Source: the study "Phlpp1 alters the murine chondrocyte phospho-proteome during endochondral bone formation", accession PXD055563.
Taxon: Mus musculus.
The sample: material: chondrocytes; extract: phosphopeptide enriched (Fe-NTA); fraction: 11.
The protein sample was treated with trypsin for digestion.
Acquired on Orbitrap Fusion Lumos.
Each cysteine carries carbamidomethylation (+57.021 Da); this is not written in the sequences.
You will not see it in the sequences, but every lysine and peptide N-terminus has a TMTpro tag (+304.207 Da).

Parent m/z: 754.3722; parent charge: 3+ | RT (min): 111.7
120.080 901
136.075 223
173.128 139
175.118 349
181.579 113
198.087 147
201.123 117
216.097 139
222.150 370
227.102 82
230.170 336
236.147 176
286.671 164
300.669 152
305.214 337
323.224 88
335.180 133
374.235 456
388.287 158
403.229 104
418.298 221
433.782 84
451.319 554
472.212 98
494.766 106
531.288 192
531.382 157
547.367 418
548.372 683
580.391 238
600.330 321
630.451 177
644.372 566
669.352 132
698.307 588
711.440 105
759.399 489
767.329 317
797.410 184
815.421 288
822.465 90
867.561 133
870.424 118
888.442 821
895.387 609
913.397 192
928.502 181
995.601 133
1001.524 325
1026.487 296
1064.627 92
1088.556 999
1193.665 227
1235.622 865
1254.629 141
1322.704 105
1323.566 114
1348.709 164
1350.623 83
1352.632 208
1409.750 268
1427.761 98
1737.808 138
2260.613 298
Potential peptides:
- S[+79.9663]PESQLFSIEDIQEVR, 0.99
Elemental formula: C89[13C]7H155N22[15N]2O36P
Monoisotopic mass: 2260.0949 Da
Mass error: -0.1 ppm
Backbone bonds with an ion: 12 of 15
Organism: Mus musculus
Peak labels: 175.118 y1 +R, 403.229 y3 +EV, 531.288 y4 +Q, 644.372 y5 +I, 759.399 y6 +D, 888.442 y7 +E, 1001.524 y8 +I, 1088.556 y9 +S, 1235.622 y10 +F, 1348.709 y11 +L, 472.212 b1 +S[+79.9663], 698.307 b3 +PE, 913.397 b5 +SQ, 1026.487 b6 +L, 870.424 y7-H2O, 600.330 b3-H3PO4, 767.329 b4-H2O, 815.421 b5-H3PO4, 895.387 b5-H2O, 928.502 b6-H3PO4, 173.128 internal-SI-CO, 198.087 internal-SQ-H2O, 201.123 internal-SI, 216.097 internal-SQ, 227.102 internal-PE, 120.080 immonium F, 305.214 cleaved tag